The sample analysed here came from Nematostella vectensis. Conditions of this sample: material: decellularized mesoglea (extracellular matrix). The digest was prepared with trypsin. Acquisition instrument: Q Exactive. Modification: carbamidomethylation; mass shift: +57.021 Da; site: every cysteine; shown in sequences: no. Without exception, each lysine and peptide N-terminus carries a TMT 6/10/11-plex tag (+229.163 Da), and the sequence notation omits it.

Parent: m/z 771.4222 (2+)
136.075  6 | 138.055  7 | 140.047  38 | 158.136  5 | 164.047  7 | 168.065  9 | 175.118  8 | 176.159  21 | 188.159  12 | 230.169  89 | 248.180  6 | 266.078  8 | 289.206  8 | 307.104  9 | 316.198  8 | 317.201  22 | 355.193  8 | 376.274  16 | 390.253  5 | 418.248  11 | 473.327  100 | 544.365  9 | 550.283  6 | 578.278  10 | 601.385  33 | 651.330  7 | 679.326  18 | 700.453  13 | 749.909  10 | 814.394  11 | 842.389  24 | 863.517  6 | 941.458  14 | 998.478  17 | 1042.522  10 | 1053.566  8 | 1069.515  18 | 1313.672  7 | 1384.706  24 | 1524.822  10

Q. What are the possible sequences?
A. STCTYVGAPK
How sure: firm, 99%

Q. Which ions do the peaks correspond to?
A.
376.274 y1
473.327 y2
544.365 y3
601.385 y4
700.453 y5
863.517 y6
317.201 b1
418.248 b2
578.278 b3
679.326 b4
842.389 b5
941.458 b6
998.478 b7
1069.515 b8
289.206 a1
390.253 a2
550.283 a3
651.330 a4
814.394 a5
136.075 immonium Y
230.169 intact tag

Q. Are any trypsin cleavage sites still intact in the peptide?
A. No, none.